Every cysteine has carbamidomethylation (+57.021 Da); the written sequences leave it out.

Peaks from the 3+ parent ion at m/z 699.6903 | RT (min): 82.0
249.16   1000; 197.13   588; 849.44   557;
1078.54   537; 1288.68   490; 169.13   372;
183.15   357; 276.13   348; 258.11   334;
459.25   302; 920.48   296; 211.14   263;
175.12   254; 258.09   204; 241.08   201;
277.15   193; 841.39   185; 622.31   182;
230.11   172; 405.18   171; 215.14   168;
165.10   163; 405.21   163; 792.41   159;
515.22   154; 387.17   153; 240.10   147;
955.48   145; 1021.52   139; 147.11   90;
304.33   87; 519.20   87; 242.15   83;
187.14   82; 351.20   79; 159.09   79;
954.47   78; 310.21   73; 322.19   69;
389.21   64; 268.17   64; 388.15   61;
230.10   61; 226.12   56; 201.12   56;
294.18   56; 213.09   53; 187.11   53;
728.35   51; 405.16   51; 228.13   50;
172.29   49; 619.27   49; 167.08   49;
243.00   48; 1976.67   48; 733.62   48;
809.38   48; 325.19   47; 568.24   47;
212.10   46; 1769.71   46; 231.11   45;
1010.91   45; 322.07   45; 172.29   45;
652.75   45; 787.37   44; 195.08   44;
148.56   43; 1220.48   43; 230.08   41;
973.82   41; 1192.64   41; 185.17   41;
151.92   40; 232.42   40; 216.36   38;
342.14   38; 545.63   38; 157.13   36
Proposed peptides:
1. YLQEFQPLGTAGGLYHFR - almost certain
Share of listed intensity explained: 45%; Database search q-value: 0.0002; Residues whose order the peaks leave open: Y1-L2, E4-Q6, P7-L8, G13-L14
Matched peaks: a2 = 249.16 | y7 = 849.44 | y10 = 1078.54 | y12 = 1288.68 | y3 = 459.25 | y8 = 920.48 | y1 = 175.12 | b2 = 277.15 | y4 = 622.31 | internal-GTA = 230.11 | internal-QEF = 405.18 | b3 = 405.21 | y6 = 792.41 | internal-QEF-H2O = 387.17 | y9 = 1021.52 | y2 = 322.19 | internal-PLG = 268.17 | internal-GGL = 228.13 | b6 = 809.38 | internal-GTA-H2O = 212.10

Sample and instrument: Digestion enzyme: trypsin. These spectra were measured on Q Exactive.